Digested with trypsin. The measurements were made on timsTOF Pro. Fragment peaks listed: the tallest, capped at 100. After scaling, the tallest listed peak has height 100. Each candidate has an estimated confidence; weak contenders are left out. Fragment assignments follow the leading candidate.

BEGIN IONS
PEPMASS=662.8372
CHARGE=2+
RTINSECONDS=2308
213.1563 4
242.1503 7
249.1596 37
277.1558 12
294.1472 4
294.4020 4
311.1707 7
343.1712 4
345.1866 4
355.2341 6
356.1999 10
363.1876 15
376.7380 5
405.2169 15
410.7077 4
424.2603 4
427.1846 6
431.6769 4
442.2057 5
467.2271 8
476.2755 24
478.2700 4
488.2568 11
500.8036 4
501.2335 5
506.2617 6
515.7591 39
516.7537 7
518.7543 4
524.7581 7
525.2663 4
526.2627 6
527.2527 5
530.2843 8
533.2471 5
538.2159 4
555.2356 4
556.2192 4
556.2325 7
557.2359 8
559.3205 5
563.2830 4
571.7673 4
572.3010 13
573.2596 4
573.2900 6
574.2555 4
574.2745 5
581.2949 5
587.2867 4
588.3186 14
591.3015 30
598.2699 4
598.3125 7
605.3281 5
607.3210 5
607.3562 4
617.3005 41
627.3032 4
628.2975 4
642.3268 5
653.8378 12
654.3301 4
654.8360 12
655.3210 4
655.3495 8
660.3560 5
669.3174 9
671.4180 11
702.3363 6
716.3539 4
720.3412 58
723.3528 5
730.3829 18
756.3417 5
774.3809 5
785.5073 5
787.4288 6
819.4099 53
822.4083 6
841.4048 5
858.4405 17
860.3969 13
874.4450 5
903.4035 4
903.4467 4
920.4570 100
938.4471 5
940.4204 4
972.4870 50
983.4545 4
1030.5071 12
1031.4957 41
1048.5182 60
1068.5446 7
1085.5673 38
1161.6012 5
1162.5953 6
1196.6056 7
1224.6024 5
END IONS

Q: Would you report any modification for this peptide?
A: None to report.

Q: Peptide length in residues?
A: Residues: 11.

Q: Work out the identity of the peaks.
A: y3 +SEK at 363.1876, y4 +I at 476.2755, y5 +D at 591.3015, y6 +E at 720.3412, y7 +V at 819.4099, y8 +T at 920.4570, y9 +Q at 1048.5182, y9++ at 524.7581, y10 +L at 1161.6012, y10++ at 581.2949, b2 +YL at 277.1558, b3 +Q at 405.2169, b4 +T at 506.2617, b5 +V at 605.3281, y5-H2O at 573.2900, y5-NH3 at 574.2745, y6-H2O at 702.3363, y9-H2O at 1030.5071, y9-H2O++ at 515.7591, y10-H2O++ at 572.3010, b4-H2O at 488.2568, b6-H2O at 716.3539, b9-H2O at 1031.4957, a2 at 249.1596, a4 at 478.2700, precursor-H2O++ at 653.8378, precursor-NH3++ at 654.3301, internal LQ at 242.1503, y10 isotope at 1162.5953

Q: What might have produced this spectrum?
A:
#1 YLQTVEDISEK [high, 99%]